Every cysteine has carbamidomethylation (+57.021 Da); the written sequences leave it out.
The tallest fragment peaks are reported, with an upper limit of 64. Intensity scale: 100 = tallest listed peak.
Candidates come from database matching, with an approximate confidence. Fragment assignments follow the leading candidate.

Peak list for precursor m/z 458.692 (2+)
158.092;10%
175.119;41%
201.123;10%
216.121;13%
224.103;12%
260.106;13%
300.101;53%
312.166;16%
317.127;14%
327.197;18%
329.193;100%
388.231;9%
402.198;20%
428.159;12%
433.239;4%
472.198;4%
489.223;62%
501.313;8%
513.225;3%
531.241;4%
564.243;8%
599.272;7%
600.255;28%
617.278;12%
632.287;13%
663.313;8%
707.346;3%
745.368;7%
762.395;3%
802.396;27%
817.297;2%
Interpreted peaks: 158.092 = y1-NH3 | 175.119 = y1 | 260.106 = internal MQ | 300.101 = b3 | 312.166 = y3-NH3 | 317.127 = internal GMQ | 329.193 = y3 | 428.159 = b4 | 472.198 = y4-NH3 | 489.223 = y4 | 600.255 = y5-NH3 | 617.278 = y5
Match: (pyro)-QGMQCPGR - 99%
Modifications: cyclisation to pyroglutamate on the N-terminus
Chemical formula: C35H57N13O12S2
Monoisotopic mass: 915.3691 Da
Cleavages seen: 4 of 7
Protein match: Venom factor isoform X1 (LOC106592053, A0ABM3DZ83)
Protein's organism: Salmo salar
Neutral mass: 915.369 Da
Order not shown by the fragments: Q1-M3, P6-G7

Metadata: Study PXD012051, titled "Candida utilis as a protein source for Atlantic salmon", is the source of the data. Species sampled: Salmo salar. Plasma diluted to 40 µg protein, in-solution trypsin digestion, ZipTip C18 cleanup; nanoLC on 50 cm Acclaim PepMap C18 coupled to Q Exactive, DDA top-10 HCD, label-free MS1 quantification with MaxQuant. Sample conditions: material: blood plasma. Digestion was done with trypsin. MS/MS acquired on Q Exactive.